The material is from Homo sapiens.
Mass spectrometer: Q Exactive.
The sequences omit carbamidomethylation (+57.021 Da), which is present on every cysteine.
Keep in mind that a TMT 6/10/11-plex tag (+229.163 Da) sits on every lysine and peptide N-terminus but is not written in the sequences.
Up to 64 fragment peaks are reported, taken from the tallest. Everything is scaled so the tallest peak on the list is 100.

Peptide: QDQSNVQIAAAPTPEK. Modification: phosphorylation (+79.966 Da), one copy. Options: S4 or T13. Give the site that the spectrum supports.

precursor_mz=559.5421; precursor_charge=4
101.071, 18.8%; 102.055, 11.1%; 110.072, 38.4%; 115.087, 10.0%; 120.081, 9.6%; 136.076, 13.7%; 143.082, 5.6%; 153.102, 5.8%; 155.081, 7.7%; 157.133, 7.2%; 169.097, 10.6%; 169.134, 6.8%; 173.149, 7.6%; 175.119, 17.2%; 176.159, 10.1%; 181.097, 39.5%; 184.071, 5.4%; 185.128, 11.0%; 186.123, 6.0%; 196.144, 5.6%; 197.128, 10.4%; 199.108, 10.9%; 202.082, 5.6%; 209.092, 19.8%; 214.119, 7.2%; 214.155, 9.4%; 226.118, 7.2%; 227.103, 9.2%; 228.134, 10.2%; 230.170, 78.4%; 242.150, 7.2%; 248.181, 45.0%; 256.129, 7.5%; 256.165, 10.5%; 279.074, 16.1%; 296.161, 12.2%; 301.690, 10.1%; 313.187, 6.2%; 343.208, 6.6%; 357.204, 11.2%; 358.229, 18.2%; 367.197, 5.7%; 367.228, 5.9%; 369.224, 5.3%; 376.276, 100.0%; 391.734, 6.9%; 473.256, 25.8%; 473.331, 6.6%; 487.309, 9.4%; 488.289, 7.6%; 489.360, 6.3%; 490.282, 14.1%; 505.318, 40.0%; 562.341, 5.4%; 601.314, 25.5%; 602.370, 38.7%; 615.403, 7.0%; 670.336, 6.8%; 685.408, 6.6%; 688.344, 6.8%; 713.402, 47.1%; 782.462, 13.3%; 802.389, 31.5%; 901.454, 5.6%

Agreement with b4 at 688.344, b5 at 802.389 and b6 at 901.454 is found for T13 but not for S4. Answer: T13 (QDQSNVQIAAAPT[Phospho]PEK).

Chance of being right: 99%
Assigned peaks: Q immonium (101.071) | E immonium (102.055) | internal-AAA (214.119) | intact tag (230.170) | internal-IAA (256.165) | y3++ (301.690) | internal-QIA (313.187) | y4-H3PO4++ (343.208) | b1 (358.229) | y1 (376.276) | y5-H3PO4++ (391.734) | b2 (473.256) | y2-H2O (487.309) | y2-NH3 (488.289) | y2 (505.318) | b3 (601.314) | y3 (602.370) | b4-H2O (670.336) | y4-H3PO4 (685.408) | b4 (688.344) | y5-H3PO4 (782.462) | b5 (802.389) | b6 (901.454)